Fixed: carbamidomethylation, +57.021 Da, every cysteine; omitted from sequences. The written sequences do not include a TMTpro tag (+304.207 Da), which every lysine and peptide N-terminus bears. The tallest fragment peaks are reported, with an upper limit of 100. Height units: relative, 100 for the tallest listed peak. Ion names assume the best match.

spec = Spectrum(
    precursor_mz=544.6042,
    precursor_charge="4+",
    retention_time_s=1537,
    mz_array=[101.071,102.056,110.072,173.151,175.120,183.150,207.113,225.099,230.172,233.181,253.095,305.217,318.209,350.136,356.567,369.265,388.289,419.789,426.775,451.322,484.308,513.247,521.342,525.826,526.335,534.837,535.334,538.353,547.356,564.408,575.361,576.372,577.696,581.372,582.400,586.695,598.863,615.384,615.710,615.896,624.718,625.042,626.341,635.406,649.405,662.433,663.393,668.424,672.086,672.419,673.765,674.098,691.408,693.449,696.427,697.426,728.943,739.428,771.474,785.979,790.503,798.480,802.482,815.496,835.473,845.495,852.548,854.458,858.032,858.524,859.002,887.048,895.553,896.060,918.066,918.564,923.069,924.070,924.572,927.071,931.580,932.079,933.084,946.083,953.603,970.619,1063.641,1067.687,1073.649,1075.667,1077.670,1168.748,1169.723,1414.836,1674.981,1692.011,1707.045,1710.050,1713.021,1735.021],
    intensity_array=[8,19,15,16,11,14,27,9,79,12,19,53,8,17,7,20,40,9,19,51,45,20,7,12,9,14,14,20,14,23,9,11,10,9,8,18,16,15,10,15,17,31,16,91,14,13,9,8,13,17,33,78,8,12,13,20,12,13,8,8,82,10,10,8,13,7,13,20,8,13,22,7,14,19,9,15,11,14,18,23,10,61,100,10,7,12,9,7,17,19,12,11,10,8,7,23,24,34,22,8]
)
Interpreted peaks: 451.322 [y1 +K], 564.408 [y2 +L], 693.449 [y3 +E], 790.503 [y4 +P], 662.433 [y6++ +TK], 369.265 [b1++ +K], 852.548 [b2 +D], 426.775 [b2++], 953.603 [b3 +T], 102.056 [Imm-E], 305.217 [cleaved tag]
Putative IDs:
- KDTKPELK: good, 90%
Formula: C74[13C]28H175N15[15N]8O26; Precursor error: +4.4 ppm; Backbone bonds with an ion: 7 of 7; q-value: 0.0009; Protein: Microtubule-associated protein 1A (Map1a, Q9QYR6); Neutral mass: 2174.388 Da; Order not shown by the fragments: none

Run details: This one is from Mus musculus. Sample conditions: material: medial prefrontal cortex. Proteins were subjected to digestion with trypsin. Measured on Orbitrap Fusion Lumos.